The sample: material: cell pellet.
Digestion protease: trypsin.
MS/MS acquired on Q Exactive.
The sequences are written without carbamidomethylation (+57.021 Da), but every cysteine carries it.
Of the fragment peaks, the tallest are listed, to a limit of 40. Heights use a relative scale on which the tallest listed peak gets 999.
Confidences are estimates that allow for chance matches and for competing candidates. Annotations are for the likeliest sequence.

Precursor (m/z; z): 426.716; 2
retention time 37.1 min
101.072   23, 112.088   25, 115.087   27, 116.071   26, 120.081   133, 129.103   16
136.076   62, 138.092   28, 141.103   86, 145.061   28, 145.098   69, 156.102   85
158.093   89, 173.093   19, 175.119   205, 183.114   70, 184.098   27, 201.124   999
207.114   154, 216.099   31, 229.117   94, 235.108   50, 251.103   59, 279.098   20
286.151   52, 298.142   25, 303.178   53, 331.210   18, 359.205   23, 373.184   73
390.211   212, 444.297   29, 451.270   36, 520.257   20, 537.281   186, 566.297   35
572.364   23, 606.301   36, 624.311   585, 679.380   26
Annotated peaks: 175.119 = y1 | 303.178 = y3 | 390.211 = y4 | 537.281 = y5 | 624.311 = y6 | 229.117 = b2 | 158.093 = y1-NH3 | 286.151 = y3-NH3 | 373.184 = y4-NH3 | 520.257 = y5-NH3 | 606.301 = y6-H2O | 298.142 = b3-H2O | 201.124 = a2 | 145.061 = internal SG | 207.114 = internal SF-CO | 216.099 = internal SGA | 235.108 = internal SF | 112.088 = R-NH3 immonium | 120.081 = F immonium
Proposed sequence: DLSFSGAR
Match probability: 0.98
Mods: none
Molecular formula: C36H57N11O13
Theoretical neutral mass: 851.4137 Da
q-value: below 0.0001
Residues the ladder does not order: D1-L2, G6-A7